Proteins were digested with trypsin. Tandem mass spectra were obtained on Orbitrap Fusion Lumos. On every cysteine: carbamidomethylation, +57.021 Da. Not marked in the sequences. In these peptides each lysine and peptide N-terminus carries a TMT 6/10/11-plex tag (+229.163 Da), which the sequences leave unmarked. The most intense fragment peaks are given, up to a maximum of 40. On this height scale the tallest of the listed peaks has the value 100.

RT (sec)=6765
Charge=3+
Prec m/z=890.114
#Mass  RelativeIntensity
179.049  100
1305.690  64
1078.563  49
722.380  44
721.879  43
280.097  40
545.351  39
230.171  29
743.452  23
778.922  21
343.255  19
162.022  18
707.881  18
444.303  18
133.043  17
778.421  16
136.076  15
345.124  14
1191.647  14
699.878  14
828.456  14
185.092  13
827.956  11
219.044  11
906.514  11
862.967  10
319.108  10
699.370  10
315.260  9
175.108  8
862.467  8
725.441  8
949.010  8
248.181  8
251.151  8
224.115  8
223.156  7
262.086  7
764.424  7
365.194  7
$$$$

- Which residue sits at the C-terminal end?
  The residue is cysteine (C).

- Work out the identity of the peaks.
  y1	179.049
y2	280.097
b1	343.255
b2	444.303
b3	545.351
b5	743.452
b6	906.514
b8	1078.563
b9	1191.647
b10	1305.690
b11++	721.879
b12++	778.421
b13++	827.956
y2-H2O	262.086
b5-H2O	725.441
b14-H2O++	862.467
b16-NH3++	949.010
a1	315.260
internal HL-CO	223.156
internal HL	251.151
internal LNH	365.194
imm. C(cam)	133.043
imm. Y	136.076
intact tag	230.171
b11++ iso1	722.380
b12++ iso1	778.922
b13++ iso1	828.456
b14-H2O++ iso1	862.967

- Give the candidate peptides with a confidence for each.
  {"LTTPTYGDLNHLVSATMSGVTTC": "almost certain, 99%"}

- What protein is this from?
  Tubulin beta-4A chain (Tubb4a, Q9D6F9), residues 217 to 239; number of other genes with the same peptide: 4.

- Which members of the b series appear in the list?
  b1, b2, b3, b5, b6, b8, b9, b10, b11, b12 and b13.

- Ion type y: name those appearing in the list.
  y1 and y2.

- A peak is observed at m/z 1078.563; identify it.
  The identity of the m/z 1078.563 peak is b8: the first 8 residues (LTTPTYGD), charge 1+.